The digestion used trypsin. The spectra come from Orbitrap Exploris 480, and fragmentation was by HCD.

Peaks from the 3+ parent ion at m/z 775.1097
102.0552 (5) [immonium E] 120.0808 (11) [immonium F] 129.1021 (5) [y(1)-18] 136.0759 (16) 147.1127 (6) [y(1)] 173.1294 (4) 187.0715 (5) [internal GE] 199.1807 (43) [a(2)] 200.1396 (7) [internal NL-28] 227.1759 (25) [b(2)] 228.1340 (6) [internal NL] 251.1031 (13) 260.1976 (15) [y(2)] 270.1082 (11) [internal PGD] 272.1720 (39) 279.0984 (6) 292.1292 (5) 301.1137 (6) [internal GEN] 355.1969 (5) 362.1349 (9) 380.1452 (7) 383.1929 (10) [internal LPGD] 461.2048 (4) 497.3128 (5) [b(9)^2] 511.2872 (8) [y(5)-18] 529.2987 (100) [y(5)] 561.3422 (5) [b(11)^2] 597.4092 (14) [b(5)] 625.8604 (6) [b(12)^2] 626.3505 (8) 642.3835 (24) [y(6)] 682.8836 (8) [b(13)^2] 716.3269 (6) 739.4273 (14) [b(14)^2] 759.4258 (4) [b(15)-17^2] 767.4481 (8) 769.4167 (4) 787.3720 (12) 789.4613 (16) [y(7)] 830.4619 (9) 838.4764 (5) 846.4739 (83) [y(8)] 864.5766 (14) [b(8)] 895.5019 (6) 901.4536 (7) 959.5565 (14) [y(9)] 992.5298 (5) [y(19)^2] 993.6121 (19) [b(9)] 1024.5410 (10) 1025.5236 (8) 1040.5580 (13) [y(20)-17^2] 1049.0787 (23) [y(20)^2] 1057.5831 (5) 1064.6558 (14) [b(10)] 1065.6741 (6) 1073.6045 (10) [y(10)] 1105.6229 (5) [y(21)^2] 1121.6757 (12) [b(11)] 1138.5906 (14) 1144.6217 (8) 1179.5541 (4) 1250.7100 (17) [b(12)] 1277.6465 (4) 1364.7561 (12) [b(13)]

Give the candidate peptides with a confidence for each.
IILTRPAVEAGENLGFLPGDLK (99%)

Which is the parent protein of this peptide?
PhoH-like protein (Celly_3197, F0REJ9, Cellulophaga lytica), residues 158 to 179.

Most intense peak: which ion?
m/z 529.2987 is labelled y(5), which refers to the last 5 residues (PGDLK), charge 1+.

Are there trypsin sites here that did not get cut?
Missed cleavages: none.